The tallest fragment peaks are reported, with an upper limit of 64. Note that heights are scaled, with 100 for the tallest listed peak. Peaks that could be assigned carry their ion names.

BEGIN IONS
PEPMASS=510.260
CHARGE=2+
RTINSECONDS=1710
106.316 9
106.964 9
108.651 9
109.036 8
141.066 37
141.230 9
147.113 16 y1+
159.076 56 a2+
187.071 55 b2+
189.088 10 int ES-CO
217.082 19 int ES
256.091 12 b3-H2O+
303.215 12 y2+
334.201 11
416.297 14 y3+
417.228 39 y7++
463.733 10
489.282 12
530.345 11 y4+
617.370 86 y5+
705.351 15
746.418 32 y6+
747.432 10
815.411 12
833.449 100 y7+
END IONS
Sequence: GESESNLRK, very strong, 99%
Modifications: none
Elemental formula: C40H70N14O17
Backbone bonds with an ion: 7 of 8
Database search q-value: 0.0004
Species: Mus musculus
Measured neutral mass: 1018.505 Da
Cleavage: one end was not made by the enzyme

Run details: Derived from Mus musculus. Cleavage enzyme: trypsin. The fragmentation method was HCD, and the measurements were made on Orbitrap Exploris 480.